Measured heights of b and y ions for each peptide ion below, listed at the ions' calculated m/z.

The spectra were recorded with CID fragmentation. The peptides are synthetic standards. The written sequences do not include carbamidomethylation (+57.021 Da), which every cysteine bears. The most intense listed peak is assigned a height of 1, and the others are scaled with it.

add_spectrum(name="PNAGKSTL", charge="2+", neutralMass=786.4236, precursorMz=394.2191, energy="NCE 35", peak_mz=[132.10,212.10,233.15,283.14,320.18,328.67,340.16,345.69,448.28,468.26,505.30,555.29,576.34,656.34,690.38], ab=[0.10,0.63,0.06,0.29,0.27,0.20,0.47,0.04,0.04,0.14,0.45,0.04,1.00,0.10,0.45], ann=["y1","b2","y2","b3","y3","b7 2+","b4","y7 2+","y4","b5","y5","b6","y6","b7","y7"])

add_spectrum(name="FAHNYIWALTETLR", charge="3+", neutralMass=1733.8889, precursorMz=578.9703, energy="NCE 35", peak_mz=[175.12,288.20,310.17,356.17,366.72,373.68,389.25,402.23,466.72,470.21,495.27,502.24,518.29,558.78,609.31,619.34,633.28,673.83,690.37,724.35,732.43,746.36,758.90,780.90,803.46,932.44,989.54,1003.48,1116.56], ab=[0.02,0.10,0.07,0.02,0.12,0.07,0.24,0.06,0.21,0.01,0.18,0.50,0.53,0.71,0.63,1.00,0.05,0.20,0.01,0.24,0.43,0.34,0.01,0.12,0.17,0.14,0.07,0.23,0.04], ann=["y1","y2","y5 2+","b3","y6 2+","b6 2+","y3","y7 2+","b7 2+","b4","y8 2+","b8 2+","y4","b9 2+","b10 2+","y5","b5","b11 2+","y11 2+","b12 2+","y6","b6","y12 2+","b13 2+","y7","b7","y8","b8","b9"])

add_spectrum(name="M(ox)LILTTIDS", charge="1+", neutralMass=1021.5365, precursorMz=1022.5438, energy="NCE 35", peak_mz=[374.21,487.29,536.26,588.34,649.34,689.39,762.42,802.47,917.50], ab=[0.44,0.38,0.11,0.40,0.31,0.53,0.11,1.00,1.00], ann=["b3","b4","y5","b5","y6","b6","y7","b7","b8"])

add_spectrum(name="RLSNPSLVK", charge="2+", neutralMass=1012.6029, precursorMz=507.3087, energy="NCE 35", peak_mz=[147.11,246.18,270.19,284.66,328.18,357.22,359.27,384.72,434.26,446.30,471.27,543.35,568.32,655.35,657.39,744.43,768.44,857.51,867.50], ab=[0.06,0.24,0.01,0.01,0.06,0.02,0.06,0.04,0.06,0.02,0.22,0.09,0.01,0.23,0.02,0.03,1.00,0.04,0.79], ann=["y1","y2","b2","b5 2+","b6 2+","b3","y3","b7 2+","b8 2+","y4","b4","y5","b5","b6","y6","y7","b7","y8","b8"])

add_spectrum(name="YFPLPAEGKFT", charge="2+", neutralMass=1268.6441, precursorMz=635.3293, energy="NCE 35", peak_mz=[267.13,311.14,375.20,395.23,408.19,431.74,452.25,480.26,502.27,521.28,553.80,575.80,581.29,618.33,652.33,689.37,749.38,818.41,862.47,875.43,959.52,1003.52,1150.59], ab=[0.03,0.25,0.12,0.01,0.07,0.01,0.04,0.97,0.04,0.19,0.06,0.29,0.06,0.07,0.02,0.03,0.78,0.05,0.04,0.02,1.00,0.06,0.04], ann=["y2","b2","y7 2+","y3","b3","y8 2+","y4","y9 2+","b9 2+","b4","y10 2+","b10 2+","y5","b5","y6","b6","y7","b7","y8","b8","y9","b9","b10"])

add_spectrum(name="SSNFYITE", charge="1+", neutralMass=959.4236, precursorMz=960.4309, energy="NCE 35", peak_mz=[436.18,525.26,599.25,672.32,712.33,786.37,813.38], ab=[0.07,0.13,0.40,0.05,1.00,0.05,0.40], ann=["b4","y4","b5","y5","b6","y6","b7"])

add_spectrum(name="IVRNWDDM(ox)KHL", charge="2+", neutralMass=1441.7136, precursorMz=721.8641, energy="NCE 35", peak_mz=[269.16,369.26,397.26,480.72,483.30,523.74,537.74,544.29,615.79,656.32,659.32,665.32,669.38,774.35,784.41,899.44,960.42,1046.47,1074.47,1174.57], ab=[0.36,0.06,0.04,0.10,0.03,0.03,0.01,0.26,0.35,0.21,0.40,0.51,0.07,0.01,0.60,0.65,0.04,0.11,0.04,1.00], ann=["y2","b3","y3","y7 2+","b4","b8 2+","y8 2+","y4","y9 2+","b10 2+","y5","y10 2+","b5","y6","b6","b7","y7","b8","y8","b9"])

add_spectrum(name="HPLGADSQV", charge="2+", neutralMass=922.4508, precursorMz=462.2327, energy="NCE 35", peak_mz=[235.12,246.14,333.18,339.66,348.20,403.69,405.22,448.20,476.26,519.24,576.26,591.29,678.32,689.35,806.38], ab=[0.09,0.06,0.06,0.18,0.24,1.00,0.05,0.09,0.11,0.01,0.02,0.23,0.18,0.04,0.87], ann=["b2","y2","y3","b7 2+","b3","b8 2+","b4","y4","b5","y5","y6","b6","b7","y7","b8"])

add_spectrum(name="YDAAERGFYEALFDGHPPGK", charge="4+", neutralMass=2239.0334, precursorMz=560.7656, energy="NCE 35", peak_mz=[279.10,296.66,350.13,398.24,427.71,444.22,455.71,484.25,519.77,535.30,537.24,584.29,607.30,614.94,630.98,637.28,647.29,654.65,665.82,693.82,707.35,854.42], ab=[0.09,0.02,0.02,0.06,0.03,0.02,0.01,0.04,0.07,0.02,0.02,0.04,0.04,0.02,0.16,0.03,0.01,1.00,0.03,0.32,0.03,0.03], ann=["b2","y6 2+","b3","y4","y8 2+","y12 3+","b8 2+","y9 2+","y10 2+","y5","b9 2+","y11 2+","y16 3+","b16 3+","y17 3+","b11 2+","b17 3+","y18 3+","y12 2+","b12 2+","y7","y8"])